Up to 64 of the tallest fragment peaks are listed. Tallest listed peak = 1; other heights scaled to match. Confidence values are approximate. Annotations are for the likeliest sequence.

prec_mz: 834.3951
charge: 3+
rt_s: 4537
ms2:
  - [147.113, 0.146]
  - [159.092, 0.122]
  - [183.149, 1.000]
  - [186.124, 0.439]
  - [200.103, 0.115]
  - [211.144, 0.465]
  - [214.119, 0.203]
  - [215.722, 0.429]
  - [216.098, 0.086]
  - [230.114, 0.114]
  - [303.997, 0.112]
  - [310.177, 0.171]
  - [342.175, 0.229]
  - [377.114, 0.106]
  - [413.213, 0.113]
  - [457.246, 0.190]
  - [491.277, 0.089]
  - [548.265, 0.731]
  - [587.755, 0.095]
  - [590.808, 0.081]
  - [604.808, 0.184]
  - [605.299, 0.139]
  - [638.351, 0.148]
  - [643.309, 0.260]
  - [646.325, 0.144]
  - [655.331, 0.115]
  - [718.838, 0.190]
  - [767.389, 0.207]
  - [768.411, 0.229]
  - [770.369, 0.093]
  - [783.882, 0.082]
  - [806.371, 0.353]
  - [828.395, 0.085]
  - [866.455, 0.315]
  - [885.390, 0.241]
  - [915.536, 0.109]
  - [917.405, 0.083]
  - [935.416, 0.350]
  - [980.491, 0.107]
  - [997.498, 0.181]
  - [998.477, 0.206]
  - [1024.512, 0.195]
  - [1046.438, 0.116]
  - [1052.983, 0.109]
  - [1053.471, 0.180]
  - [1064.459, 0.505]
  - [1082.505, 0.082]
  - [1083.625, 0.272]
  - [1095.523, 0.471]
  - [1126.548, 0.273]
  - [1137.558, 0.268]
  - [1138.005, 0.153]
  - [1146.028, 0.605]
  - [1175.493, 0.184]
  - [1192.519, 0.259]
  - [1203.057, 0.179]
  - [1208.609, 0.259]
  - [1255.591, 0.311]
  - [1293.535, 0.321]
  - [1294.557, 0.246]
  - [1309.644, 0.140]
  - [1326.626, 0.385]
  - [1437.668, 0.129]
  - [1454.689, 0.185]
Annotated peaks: y_1 = 147.113 | y_2 = 310.177 | y_3 = 457.246 | y_5 = 643.309 | y_6 = 806.371 | y_7 = 935.416 | y_8 = 1064.459 | y_9 = 1192.519 | y_17 2+ = 1052.983 | y_18 2+ = 1146.028 | b_2 = 211.144 | b_6 = 768.411 | b_8 = 980.491 | b_9 = 1095.523 | b_9 2+ = 548.265 | b_10 = 1208.609 | b_10 2+ = 604.808 | b_11 = 1309.644 | b_11 2+ = 655.331 | b_13 2+ = 783.882 | y_7-H2O = 917.405 | y_9-NH3 = 1175.493 | y_9-H2O 2+ = 587.755 | b_11-H2O 2+ = 646.325 | a_2 = 183.149 | parent-H2O 3+ = 828.395 | internal TQ = 230.114 | imm(W) = 159.092
Putative IDs:
1) PIWTRNPDDITQEEYGEFYK 0.99
Formula: C114H161N27O37
Calculated mass: 2500.1547 Da
Error: +3.5 ppm
Matched intensity: 51%
Cleavages seen: 14 of 19
Observed mass: 2500.163 Da
Order taken from the database: P1-I2, T4-N6, P7-D8, G16-E17

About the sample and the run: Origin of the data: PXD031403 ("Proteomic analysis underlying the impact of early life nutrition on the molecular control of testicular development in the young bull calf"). This sample is of Bos taurus origin. The sample: material: testes parenchyma. Digestion enzyme: trypsin. Fragment spectra were generated by HCD and measured on Q Exactive.